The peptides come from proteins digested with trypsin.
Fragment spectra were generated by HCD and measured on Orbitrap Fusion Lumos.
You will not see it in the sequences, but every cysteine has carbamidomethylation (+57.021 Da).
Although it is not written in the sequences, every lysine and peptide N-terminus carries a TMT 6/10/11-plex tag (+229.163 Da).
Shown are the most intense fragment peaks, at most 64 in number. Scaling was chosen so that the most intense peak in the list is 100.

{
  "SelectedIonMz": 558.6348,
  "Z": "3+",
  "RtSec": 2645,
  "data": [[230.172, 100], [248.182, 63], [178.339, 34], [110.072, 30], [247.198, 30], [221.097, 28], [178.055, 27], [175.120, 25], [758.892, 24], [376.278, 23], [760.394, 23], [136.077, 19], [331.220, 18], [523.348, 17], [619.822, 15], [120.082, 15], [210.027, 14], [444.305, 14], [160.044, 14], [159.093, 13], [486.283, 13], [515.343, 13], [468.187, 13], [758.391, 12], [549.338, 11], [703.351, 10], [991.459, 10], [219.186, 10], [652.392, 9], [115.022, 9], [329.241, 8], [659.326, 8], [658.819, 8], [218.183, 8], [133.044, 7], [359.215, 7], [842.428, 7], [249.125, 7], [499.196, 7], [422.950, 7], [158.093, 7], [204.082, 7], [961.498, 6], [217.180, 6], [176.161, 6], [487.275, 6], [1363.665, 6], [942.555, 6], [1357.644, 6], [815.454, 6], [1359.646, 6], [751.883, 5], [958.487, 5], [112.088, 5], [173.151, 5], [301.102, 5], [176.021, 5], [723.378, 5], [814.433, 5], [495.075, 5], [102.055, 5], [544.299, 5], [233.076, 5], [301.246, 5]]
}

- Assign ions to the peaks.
  230.172 is tag ion, 376.278 is y1, 136.077 is immonium Y, 331.220 is a1, 523.348 is y2, 120.082 is immonium F, 486.283 is y5²⁺, 703.351 is b4, 652.392 is y3, 359.215 is b1, 842.428 is b5-NH3, 487.275 is b2, 815.454 is y4, 112.088 is immonium R-NH3, 102.055 is immonium E

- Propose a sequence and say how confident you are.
  EQTDRYEFK
Conf.: almost certain, 99%

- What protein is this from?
  Protocadherin-7 (PCDH7, O60245, Homo sapiens), residues 600 to 608 (other genes whose proteins hold it: 1).

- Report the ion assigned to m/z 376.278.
  For m/z 376.278, the assignment is y1: the last residue (K), charge 1+.

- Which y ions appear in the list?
  y1, y2, y3, y4 and y5.